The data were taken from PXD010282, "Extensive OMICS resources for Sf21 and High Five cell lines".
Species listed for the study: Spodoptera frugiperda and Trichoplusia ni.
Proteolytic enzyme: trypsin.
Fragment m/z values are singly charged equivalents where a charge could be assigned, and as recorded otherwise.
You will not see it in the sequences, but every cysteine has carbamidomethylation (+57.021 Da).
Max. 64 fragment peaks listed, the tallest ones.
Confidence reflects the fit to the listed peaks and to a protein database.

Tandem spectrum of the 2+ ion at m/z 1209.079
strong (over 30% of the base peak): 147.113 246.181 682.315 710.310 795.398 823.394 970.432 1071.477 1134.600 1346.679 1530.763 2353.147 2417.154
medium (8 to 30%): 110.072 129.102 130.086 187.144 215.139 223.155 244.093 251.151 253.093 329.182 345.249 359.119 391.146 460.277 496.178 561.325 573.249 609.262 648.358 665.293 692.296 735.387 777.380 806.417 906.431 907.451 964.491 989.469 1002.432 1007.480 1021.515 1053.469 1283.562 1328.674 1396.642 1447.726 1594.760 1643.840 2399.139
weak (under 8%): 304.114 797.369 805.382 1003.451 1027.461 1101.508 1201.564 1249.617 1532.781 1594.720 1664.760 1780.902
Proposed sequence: TINEDHIM(+15.99)TPDLGGTASSTDVVK (0.99)
Mods: oxidation on M8; Molecular formula: C100H165N27O40S; Calculated monoisotopic mass: 2416.1428 Da; Backbone bonds with an ion: 18 of 22; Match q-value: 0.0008
Assigned peaks: 147.113 (y1); 246.181 (y2); 345.249 (y3); 460.277 (y4); 561.325 (y5); 648.358 (y6); 735.387 (y7); 964.491 (y10); 1021.515 (y11); 1134.600 (y12); 1249.617 (y13); 1346.679 (y14); 1447.726 (y15); 1594.760 (y16); 215.139 (b2); 329.182 (b3); 573.249 (b5); 710.310 (b6); 823.394 (b7); 970.432 (b8); 1071.477 (b9); 1283.562 (b11); 1396.642 (b12); 129.102 (y1-H2O); 130.086 (y1-NH3); 1328.674 (y14-H2O); 1530.763 (y16-CH4SO); 1643.840 (y17-CH4SO); 1780.902 (y18-CH4SO); 692.296 (b6-H2O); 805.382 (b7-H2O); 906.431 (b8-CH4SO); 1007.480 (b9-CH4SO); 1053.469 (b9-H2O); 797.369 (b15-H2O²⁺); 1664.760 (b16-H2O); 187.144 (a2); 682.315 (a6); 795.398 (a7); 2417.154 (parent); 223.155 (internal HI-CO); 244.093 (internal NE); 251.151 (internal HI); 253.093 (internal DH); 304.114 (internal STD); 359.119 (internal NED); 391.146 (internal SSTD); 496.178 (internal NEDH); 110.072 (imm. H)